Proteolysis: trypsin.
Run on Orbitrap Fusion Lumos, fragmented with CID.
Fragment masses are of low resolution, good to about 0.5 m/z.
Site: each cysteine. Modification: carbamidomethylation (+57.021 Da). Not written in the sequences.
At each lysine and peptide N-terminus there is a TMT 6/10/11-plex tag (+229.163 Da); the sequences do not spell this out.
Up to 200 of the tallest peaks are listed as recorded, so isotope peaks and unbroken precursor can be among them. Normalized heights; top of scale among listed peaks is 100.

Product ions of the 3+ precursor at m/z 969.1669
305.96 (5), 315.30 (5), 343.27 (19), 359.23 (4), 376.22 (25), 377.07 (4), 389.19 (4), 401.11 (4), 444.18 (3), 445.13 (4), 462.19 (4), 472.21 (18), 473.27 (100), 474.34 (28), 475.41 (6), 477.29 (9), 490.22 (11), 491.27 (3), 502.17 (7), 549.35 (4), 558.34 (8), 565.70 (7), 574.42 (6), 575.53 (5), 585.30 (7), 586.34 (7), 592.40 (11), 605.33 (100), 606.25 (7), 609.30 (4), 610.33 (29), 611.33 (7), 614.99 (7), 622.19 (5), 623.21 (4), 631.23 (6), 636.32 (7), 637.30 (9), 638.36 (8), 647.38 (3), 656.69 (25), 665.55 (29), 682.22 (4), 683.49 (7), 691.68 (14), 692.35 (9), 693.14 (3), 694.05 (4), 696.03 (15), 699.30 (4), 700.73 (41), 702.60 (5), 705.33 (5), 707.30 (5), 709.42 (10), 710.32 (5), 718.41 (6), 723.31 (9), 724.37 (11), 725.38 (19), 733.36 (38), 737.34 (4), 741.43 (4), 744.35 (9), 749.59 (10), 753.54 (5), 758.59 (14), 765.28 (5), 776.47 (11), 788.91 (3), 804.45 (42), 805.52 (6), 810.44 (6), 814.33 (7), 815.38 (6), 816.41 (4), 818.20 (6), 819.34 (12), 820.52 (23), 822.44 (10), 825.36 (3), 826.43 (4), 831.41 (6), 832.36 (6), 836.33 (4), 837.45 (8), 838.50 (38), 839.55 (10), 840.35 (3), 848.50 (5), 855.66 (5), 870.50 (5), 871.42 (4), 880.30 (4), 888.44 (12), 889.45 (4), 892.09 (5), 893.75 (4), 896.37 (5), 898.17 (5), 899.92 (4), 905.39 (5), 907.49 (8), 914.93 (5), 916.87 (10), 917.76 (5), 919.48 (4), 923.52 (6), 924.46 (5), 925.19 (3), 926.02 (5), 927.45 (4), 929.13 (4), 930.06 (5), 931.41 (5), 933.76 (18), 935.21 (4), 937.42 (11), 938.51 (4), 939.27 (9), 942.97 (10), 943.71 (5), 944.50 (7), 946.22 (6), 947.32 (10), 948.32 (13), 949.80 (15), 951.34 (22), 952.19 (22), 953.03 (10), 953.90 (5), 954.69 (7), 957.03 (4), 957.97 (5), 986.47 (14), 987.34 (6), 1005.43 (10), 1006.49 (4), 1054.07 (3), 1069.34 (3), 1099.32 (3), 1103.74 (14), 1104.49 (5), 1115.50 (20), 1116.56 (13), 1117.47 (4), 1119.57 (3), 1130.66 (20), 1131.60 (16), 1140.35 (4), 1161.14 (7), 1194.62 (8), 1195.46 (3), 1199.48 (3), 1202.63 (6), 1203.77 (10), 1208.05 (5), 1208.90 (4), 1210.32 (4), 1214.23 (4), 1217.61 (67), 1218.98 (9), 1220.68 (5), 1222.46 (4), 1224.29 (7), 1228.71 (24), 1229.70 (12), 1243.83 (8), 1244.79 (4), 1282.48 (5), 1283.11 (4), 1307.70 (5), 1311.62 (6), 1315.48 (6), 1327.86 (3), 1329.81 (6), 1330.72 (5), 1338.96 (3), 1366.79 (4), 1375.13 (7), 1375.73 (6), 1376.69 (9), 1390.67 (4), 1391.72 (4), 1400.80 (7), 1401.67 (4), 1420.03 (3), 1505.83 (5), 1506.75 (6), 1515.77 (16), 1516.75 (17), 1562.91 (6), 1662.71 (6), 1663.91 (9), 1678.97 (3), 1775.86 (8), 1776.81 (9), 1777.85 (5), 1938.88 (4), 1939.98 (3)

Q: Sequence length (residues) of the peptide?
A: A total of 21 residues.

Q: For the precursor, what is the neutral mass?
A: 2904.479 Da, where the mass equals 3 times (m/z − 1.00728).

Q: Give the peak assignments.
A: 376.22 [y1], 473.27 [y2], 610.33 [y3], 709.42 [y4], 838.50 [y5], 1130.66 [y7], 1243.83 [y8], 1390.67 [y9], 696.03 [y9^2], 1505.83 [y10], 1103.74 [y17^2], 343.27 [b1], 472.21 [b2], 585.30 [b3], 986.47 [b7], 1115.50 [b8], 1228.71 [b9], 1329.81 [b10], 665.55 [b10^2], 1400.80 [b11], 700.73 [b11^2], 1515.77 [b12], 758.59 [b12^2], 1662.71 [b13], 1775.86 [b14], 888.44 [b14^2], 1938.88 [b15], 592.40 [y3-H2O], 820.52 [y5-H2O], 749.59 [b12-H2O^2], 315.30 [a1], 377.07 [y1 M+1], 474.34 [y2 M+1], 611.33 [y3 M+1], 710.32 [y4 M+1], 987.34 [b7 M+1], 1116.56 [b8 M+1], 1131.60 [y7 M+1], 1229.70 [b9 M+1], 1244.79 [y8 M+1], 1330.72 [b10 M+1], 1401.67 [b11 M+1], 1516.75 [b12 M+1], 1776.81 [b14 M+1], 1939.98 [b15 M+1]

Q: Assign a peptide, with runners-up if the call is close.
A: IEIDNGDELTADFLYEEVHPK 0.99

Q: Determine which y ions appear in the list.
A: y1, y2, y3, y4, y5, y7, y8, y9, y10 and y17.

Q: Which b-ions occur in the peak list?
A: b1, b2, b3, b7, b8, b9, b10, b11, b12, b13, b14 and b15.

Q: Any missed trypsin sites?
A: It has none.